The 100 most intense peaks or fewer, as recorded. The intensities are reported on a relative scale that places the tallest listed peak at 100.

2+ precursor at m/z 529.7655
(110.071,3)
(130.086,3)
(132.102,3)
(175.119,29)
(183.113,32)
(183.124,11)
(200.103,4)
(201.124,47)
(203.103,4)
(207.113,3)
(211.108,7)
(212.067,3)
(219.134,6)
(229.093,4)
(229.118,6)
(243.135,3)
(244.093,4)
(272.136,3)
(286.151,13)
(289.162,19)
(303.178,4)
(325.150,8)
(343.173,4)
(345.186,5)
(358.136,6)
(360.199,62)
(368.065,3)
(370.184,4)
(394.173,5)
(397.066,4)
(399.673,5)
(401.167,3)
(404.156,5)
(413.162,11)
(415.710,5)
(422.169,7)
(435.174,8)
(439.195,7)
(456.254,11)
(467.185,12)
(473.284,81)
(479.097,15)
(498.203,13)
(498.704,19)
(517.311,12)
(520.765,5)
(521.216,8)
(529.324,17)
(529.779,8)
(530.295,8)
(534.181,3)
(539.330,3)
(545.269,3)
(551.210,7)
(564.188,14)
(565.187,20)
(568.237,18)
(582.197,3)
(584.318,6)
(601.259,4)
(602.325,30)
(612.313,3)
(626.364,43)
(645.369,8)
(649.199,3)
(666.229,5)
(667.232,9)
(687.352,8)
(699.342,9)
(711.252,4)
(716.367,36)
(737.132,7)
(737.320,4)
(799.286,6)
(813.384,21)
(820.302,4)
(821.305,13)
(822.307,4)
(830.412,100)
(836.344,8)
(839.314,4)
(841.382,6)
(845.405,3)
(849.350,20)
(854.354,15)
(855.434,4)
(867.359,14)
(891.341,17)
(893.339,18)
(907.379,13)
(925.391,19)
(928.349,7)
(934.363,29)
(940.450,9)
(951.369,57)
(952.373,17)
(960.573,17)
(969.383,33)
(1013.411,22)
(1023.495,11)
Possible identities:
* EVNNELANR (99%)
PTMs: none; Monoisotopic mass: 1057.5152 Da; Mass error: +1.1 ppm; Explained intensity: 40%; Bonds covered: 7 of 8; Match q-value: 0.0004; From protein: CYFIP-related Rac1 interactor B (CYRIB, Q9NUQ9); Protein positions: 178-186; Taxon: Homo sapiens; Neutral mass: 1057.516 Da; Residues the ladder does not order: E1-V2
Assigned peaks:
- 175.119: y1
- 201.124: a2
- 211.108: b2-H2O
- 229.093: NN internal
- 229.118: b2
- 243.135: EL internal
- 244.093: NE internal
- 272.136: y2-NH3
- 289.162: y2
- 325.150: b3-H2O
- 343.173: y3-NH3
- 358.136: NNE internal
- 360.199: y3
- 415.710: y7^2+
- 439.195: b4-H2O
- 456.254: y4-NH3
- 473.284: y4
- 520.765: precursor-H2O^2+
- 568.237: b5-H2O
- 584.318: y5-H2O
- 602.325: y5
- 716.367: y6
- 813.384: y7-NH3
- 830.412: y7

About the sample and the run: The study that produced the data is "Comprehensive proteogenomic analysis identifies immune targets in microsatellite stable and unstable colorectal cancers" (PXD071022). Species of origin: Homo sapiens. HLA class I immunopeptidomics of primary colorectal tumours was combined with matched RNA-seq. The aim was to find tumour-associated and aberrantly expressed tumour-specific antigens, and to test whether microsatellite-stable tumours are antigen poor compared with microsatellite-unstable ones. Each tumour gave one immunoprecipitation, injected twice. Sample details: material: primary tumor tissue (colon); clinical group: colorectal adenocarcinoma; extract: HLA class I peptides (W6/32 immunoprecipitation). No protease digestion was performed before the peptides were measured. Which instrument? Orbitrap Ascend.